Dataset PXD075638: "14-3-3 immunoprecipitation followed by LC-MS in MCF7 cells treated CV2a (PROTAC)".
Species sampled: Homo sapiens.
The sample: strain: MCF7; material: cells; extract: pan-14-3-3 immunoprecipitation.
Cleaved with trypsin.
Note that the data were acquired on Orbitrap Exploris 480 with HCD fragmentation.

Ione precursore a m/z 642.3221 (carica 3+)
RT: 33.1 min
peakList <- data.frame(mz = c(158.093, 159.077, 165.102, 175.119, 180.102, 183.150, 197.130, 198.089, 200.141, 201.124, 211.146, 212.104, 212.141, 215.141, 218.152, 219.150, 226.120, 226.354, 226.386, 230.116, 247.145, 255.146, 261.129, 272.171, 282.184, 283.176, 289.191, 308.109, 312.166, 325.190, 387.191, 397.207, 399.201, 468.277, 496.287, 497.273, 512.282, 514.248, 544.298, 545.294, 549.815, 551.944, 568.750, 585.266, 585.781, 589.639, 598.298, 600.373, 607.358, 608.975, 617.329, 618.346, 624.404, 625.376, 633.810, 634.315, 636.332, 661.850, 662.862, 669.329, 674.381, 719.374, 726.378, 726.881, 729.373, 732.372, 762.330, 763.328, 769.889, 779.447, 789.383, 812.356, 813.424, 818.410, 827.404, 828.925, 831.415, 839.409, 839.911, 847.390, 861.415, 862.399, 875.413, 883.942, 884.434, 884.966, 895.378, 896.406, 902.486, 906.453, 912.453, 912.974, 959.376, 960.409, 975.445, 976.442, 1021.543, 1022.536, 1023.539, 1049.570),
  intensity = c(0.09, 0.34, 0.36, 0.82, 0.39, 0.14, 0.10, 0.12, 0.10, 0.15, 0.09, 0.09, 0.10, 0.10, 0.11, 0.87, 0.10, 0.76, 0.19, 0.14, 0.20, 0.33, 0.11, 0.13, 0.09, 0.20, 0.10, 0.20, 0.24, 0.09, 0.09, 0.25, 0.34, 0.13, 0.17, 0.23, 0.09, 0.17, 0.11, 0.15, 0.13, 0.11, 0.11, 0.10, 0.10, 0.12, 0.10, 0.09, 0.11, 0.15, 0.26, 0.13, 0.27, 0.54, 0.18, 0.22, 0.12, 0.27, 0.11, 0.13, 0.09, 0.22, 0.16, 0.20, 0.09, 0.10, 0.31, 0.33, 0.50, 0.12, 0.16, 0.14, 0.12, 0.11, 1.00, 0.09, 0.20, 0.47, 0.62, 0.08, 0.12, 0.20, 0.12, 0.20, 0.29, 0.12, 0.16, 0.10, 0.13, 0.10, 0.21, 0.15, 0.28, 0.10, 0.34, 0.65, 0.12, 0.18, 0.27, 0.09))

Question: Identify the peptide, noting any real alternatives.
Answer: TGLDSESHYRPELPAPR
Estimated confidence: 99%

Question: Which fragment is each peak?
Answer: 175.119 y1 | 272.171 y2 | 779.447 y7 | 468.277 y8++ | 549.815 y9++ | 618.346 y10++ | 661.850 y11++ | 726.378 y12++ | 769.889 y13++ | 883.942 y15++ | 589.639 y15+++ | 912.453 y16++ | 159.077 b2 | 387.191 b4 | 827.404 b15++ | 158.093 y1-NH3 | 255.146 y2-NH3 | 818.410 y14-H2O++ | 282.184 int LPA | 496.287 int RPEL | 726.881 y12++ 13C